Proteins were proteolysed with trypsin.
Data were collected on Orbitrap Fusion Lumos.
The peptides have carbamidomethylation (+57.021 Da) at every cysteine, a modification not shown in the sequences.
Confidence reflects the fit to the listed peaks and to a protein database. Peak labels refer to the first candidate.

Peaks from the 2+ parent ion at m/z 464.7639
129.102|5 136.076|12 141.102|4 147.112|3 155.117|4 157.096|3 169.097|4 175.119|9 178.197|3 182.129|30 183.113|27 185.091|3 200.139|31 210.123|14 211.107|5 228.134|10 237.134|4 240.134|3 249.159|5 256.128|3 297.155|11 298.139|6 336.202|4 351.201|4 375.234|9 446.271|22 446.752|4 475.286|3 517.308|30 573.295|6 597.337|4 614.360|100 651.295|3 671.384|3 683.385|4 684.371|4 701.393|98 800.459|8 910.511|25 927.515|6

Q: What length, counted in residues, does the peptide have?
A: Length: 9 residues.

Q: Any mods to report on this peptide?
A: No reportable modification.

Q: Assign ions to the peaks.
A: 175.12 [y1 +R], 375.23 [y3 +SL], 446.27 [y4 +A], 517.31 [y5 +A], 614.36 [y6 +P], 701.39 [y7 +S], 351.20 [y7++], 800.46 [y8 +V], 228.13 [b2 +QV], 597.34 [y6-NH3], 683.39 [y7-H2O], 684.37 [y7-NH3], 210.12 [b2-H2O], 211.11 [b2-NH3], 297.16 [b3-H2O], 298.14 [b3-NH3], 200.14 [a2], 141.10 [internal PA-CO], 157.10 [internal SP-CO], 169.10 [internal PA], 185.09 [internal SP], 240.13 [internal PAA], 256.13 [internal SPA]

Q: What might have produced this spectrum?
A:
- QVSPAASLR (high)

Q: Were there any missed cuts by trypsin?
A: The peptide contains none.

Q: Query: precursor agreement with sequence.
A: Error in ppm: -0.6 (calculated m/z 464.7642).

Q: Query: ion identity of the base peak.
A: The ion y6 gives the peak at m/z 614.360; it corresponds to the last 6 residues (PAASLR), charge 1+.